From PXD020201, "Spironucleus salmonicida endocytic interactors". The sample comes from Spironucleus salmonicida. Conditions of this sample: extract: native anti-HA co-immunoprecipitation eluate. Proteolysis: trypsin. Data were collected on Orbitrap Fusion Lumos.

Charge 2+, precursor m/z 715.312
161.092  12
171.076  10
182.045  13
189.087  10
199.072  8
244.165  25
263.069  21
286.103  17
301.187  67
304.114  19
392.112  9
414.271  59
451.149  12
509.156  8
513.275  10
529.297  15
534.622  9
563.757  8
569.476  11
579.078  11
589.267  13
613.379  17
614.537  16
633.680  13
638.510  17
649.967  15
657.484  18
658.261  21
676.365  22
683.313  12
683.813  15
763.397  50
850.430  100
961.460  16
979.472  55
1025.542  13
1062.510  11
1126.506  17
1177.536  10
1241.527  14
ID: TSDM[Oxidation]ESSFDIGPK
Posterior probability: 0.99
Elemental formula: C59H92N14O25S; Share of listed intensity explained: 74%; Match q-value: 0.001; Order taken from the database: T1-S2, P12-K13
Labelled peaks: y8 = 850.430, y3 = 301.187, y4 = 414.271, y9 = 979.472, y7 = 763.397, y2 = 244.165, y6 = 676.365, DM[Oxidation] internal = 263.069, b3 = 304.114, b3-H2O = 286.103, y10 = 1126.506, y9-H2O = 961.460, precursor-CH4SO 2+ isotope = 683.813, y5 = 529.297, y11 = 1241.527, precursor-CH4SO 2+ = 683.313, b4 = 451.149, a2 = 161.092, y10-CH4SO = 1062.510, b2-H2O = 171.076, b2 = 189.087, y11-CH4SO = 1177.536, DM[Oxidation]E internal = 392.112, y10 2+ = 563.757